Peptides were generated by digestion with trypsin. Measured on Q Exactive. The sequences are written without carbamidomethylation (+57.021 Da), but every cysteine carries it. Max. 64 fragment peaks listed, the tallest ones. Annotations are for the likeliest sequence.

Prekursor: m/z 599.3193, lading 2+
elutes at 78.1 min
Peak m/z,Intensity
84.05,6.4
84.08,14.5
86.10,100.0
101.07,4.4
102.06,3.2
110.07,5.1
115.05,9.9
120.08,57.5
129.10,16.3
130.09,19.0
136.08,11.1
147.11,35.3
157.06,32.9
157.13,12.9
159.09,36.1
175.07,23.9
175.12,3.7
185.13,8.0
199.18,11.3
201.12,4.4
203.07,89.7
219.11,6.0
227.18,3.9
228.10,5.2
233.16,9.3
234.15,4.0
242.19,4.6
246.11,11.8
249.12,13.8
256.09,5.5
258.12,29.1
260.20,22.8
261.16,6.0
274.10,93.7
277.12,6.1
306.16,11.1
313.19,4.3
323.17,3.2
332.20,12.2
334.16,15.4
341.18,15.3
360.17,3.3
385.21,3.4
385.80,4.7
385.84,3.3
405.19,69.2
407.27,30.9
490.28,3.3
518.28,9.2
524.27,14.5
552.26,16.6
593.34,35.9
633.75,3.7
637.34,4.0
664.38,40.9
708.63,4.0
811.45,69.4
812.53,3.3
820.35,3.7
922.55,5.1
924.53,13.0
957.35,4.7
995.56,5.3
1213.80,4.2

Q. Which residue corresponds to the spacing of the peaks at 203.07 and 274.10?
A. Observed difference: 71.03. Matching residue: alanine (A). Residue mass: 71.04.

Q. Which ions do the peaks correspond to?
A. y1 = 147.11, y2 = 260.20, y3 = 407.27, y4 = 593.34, y5 = 664.38, y6 = 811.45, y7 = 924.53, y8 = 995.56, b2 = 203.07, b3 = 274.10, y1-H2O = 129.10, y1-NH3 = 130.09, y2-H2O = 242.19, b3-H2O = 256.09, a2 = 175.07, a3 = 246.11, internal AL-CO = 157.13, internal AL = 185.13, internal FA = 219.11, internal LF-CO = 233.16, internal AW = 258.12, internal LF = 261.16, internal WF-CO = 306.16, internal ALF = 332.20, internal WF = 334.16, internal FAW = 405.19, internal LFAW = 518.28, internal FAWF = 552.26, Imm-K-NH3 = 84.08, Imm-L/I = 86.10, Imm-F = 120.08, Imm-W = 159.09

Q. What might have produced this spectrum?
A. {"SDALFAWFIK": "99%"}

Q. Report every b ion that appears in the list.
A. b2 and b3.

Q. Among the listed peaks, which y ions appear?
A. y1, y2, y3, y4, y5, y6, y7 and y8.

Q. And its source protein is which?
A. Uncharacterized protein (FUT82_07795, A0A0B7GPS7, Treponema phagedenis), residues 251 to 260.

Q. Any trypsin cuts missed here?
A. No missed sites.